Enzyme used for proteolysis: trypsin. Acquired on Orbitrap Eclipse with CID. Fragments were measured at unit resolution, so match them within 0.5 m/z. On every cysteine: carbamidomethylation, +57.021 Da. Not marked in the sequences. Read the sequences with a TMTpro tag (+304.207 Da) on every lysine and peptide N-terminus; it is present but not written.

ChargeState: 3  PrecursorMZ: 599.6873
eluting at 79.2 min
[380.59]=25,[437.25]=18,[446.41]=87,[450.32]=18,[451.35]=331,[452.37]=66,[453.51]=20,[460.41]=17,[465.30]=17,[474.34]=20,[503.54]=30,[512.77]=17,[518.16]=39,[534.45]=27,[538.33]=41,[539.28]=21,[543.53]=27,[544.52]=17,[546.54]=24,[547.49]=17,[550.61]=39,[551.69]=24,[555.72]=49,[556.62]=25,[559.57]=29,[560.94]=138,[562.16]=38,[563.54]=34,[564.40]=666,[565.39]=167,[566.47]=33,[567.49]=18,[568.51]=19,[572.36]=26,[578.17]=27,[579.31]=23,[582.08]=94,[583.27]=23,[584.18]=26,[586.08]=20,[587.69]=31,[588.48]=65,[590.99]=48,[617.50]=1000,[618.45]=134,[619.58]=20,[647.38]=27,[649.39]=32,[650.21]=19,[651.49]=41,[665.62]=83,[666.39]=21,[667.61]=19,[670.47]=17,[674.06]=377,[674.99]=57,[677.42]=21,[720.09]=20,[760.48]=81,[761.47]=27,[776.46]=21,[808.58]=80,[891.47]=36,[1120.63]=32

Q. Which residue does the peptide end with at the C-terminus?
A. Lysine [K].

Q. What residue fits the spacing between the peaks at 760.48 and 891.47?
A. Spacing 130.99 -> methionine (M), residue mass 131.04.

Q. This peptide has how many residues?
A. The peptide has 10 residues.

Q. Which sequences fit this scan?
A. VNELMDNIIK, very strong

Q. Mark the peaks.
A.
617.50	b(8)++
564.40	y(2)+
674.06	b(9)++
451.35	y(1)+
565.39	y(2)+ isotope
560.94	b(7)++
446.41	b(5)++
760.48	b(4)+
452.37	y(1)+ isotope
891.47	b(5)+
1120.63	b(7)+
647.38	b(3)+
761.47	b(4)+ isotope
677.42	y(3)+

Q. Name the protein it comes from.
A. SUN domain-containing ossification factor (SUCO, Q9UBS9), residues 799 to 808.

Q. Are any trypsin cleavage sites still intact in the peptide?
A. No site was missed.

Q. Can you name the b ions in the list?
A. b3, b4, b5, b7, b8 and b9.